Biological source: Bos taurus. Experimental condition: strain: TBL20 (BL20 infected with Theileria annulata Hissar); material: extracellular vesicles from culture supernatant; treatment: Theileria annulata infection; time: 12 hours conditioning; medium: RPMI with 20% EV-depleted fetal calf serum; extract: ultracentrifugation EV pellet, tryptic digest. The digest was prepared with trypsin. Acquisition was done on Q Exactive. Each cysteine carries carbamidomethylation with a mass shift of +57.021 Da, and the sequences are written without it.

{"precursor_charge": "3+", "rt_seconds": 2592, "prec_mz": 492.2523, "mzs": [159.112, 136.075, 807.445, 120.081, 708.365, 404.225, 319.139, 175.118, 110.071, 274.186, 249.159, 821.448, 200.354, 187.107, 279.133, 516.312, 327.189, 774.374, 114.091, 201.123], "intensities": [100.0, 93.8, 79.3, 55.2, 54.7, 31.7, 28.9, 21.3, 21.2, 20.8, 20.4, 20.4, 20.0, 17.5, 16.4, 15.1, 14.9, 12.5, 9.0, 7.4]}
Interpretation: SVNGFYPGHIEVR
Match probability: 99%
Chemical formula: C67H99N19O19 | Calculated monoisotopic mass: 1473.7365 Da | Error: -0.9 ppm | Bond coverage: 6 of 12 | Neutral mass: 1473.735 Da | Residues the ladder does not order: S1-V2, N3-Y6, P7-G8, I10-E11
Fragment matches: {"175.118": "y1 +R", "274.186": "y2 +V", "516.312": "y4 +IE", "327.189": "y5++ +H", "807.445": "y7 +PG", "404.225": "y7++", "187.107": "b2 +SV", "159.112": "a2", "319.139": "internal NGF", "110.071": "immonium H", "120.081": "immonium F", "136.075": "immonium Y"}